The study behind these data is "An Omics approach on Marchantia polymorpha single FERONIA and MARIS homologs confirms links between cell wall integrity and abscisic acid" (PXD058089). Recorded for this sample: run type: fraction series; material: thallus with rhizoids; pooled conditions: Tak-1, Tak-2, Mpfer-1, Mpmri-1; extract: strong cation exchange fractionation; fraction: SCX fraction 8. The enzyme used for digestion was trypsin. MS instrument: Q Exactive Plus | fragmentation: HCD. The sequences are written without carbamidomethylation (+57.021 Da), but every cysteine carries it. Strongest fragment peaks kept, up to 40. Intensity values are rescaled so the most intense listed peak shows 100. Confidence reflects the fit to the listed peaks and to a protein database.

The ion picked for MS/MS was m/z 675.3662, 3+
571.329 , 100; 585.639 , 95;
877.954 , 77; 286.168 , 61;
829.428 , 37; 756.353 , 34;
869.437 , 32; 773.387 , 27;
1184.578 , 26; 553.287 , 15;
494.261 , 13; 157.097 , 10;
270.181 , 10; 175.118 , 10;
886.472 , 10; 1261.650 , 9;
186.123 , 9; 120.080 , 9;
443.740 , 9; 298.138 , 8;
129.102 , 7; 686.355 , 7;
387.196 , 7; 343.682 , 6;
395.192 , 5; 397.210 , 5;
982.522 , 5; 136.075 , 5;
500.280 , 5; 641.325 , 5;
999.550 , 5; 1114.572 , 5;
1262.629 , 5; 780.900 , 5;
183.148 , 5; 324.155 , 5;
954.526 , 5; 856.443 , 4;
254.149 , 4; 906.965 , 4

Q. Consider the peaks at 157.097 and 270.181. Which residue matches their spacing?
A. The observed gap, 113.084, agrees with the residue mass of leucine or isoleucine (L/I), 113.084.

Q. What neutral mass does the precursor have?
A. Applying (m/z − 1.00728) × 3 yields 2023.077 Da.

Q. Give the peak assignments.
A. {"571.33": "y5", "585.64": "y16^3+", "877.95": "y16^2+", "286.17": "y5^2+", "829.43": "y15^2+", "756.35": "y7-NH3", "869.44": "y8-NH3", "773.39": "y7", "494.26": "internal PPEAV", "157.10": "b2", "270.18": "b3", "175.12": "y1", "886.47": "y8", "1261.65": "y11", "120.08": "Imm-F", "443.74": "y8^2+", "298.14": "internal PEA", "129.10": "a2", "686.36": "y6", "387.20": "y7^2+", "343.68": "y6^2+", "395.19": "internal PPEA", "397.21": "internal PEAV", "982.52": "y9-NH3", "500.28": "y9^2+", "641.33": "internal PPEAVF", "999.55": "y9", "1114.57": "y10", "780.90": "y14^2+", "324.16": "internal PPE"}

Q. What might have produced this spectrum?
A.
#1 VGLPPEAVFDILSDPGNKR: 99%